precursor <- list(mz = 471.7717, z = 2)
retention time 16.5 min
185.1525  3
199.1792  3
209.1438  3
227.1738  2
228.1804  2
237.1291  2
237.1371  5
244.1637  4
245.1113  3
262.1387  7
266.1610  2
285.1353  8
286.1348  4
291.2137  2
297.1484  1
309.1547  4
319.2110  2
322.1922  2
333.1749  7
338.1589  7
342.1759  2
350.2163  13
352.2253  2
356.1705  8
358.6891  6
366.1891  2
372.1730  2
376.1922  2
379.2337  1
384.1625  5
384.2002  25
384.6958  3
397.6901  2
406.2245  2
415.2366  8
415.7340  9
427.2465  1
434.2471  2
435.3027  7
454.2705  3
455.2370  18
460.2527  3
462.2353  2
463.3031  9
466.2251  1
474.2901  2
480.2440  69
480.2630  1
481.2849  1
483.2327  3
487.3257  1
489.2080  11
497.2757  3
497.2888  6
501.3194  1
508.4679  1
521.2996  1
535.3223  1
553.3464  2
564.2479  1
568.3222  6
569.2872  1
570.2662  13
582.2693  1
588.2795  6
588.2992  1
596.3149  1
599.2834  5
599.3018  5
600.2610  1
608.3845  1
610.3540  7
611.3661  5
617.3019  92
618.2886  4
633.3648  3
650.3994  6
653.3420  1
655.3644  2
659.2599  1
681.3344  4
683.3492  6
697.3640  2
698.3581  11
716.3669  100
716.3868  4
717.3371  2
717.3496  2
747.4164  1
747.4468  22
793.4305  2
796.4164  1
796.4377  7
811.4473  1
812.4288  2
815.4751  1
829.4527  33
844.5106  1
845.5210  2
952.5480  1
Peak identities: 262.1387 = y2 +DK, 333.1749 = y3 +A, 480.2440 = y4 +F, 617.3019 = y5 +H, 309.1547 = y5++, 716.3669 = y6 +V, 358.6891 = y6++, 829.4527 = y7 +I, 227.1738 = b2 +II, 463.3031 = b4 +VH, 796.4377 = b7 +FAD, 245.1113 = y2-NH3, 462.2353 = y4-H2O, 698.3581 = y6-H2O, 811.4473 = y7-H2O, 812.4288 = y7-NH3, 406.2245 = y7-H2O++, 199.1792 = a2, 435.3027 = a4, 285.1353 = HF internal, 350.2163 = IVH internal, 356.1705 = HFA internal, 384.2002 = VHF internal, 455.2370 = VHFA internal, 497.2888 = IVHF internal
First choice: IIVHFADK (prob. 0.99)
Modified residues: none
Precursor error: -4.9 ppm
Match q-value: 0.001
Neutral mass: 941.529 Da
Specificity: one end was not made by the enzyme
Order taken from the database: none

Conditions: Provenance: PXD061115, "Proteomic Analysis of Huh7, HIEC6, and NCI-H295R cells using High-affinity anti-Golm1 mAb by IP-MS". In terms of species, the sample is from Homo sapiens. Sample conditions: strain: NCI-H295R; treatment: control IgG pull-down; extract: immunoprecipitation. Proteins were proteolysed with trypsin. Mass spectrometer: Bruker Daltonics timsTOF series.